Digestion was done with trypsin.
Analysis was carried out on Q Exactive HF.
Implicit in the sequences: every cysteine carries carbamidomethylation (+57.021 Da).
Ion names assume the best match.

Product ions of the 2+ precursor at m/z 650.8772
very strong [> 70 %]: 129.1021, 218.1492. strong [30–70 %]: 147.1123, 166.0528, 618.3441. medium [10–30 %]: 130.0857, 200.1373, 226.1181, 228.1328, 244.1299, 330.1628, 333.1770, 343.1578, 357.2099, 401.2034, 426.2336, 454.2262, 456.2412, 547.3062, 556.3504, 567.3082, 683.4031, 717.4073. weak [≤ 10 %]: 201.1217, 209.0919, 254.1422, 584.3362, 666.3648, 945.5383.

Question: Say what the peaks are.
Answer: 147.1123 -> y1; 218.1492 -> y2; 333.1770 -> y3; 547.3062 -> y5; 618.3441 -> y6; 717.4073 -> y7; 244.1299 -> b2; 357.2099 -> b3; 584.3362 -> b5; 683.4031 -> b6; 129.1021 -> y1-H2O; 130.0857 -> y1-NH3; 200.1373 -> y2-H2O; 201.1217 -> y2-NH3; 226.1181 -> b2-H2O; 454.2262 -> b4-NH3; 567.3082 -> b5-NH3; 228.1328 -> int LN; 330.1628 -> int TLD; 343.1578 -> int DLN; 401.2034 -> int ATLD; 456.2412 -> int DLNL

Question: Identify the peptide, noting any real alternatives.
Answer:
1. KDLNLVATLDAK | very high, 99%

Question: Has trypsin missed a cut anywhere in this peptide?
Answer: 1 left uncut: after K1.

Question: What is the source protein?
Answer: UDP-glucose 6-dehydrogenase (cps2K, Q9ZIH8, Streptococcus pneumoniae), residues 57 to 68.

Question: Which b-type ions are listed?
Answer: b2, b3, b5 and b6.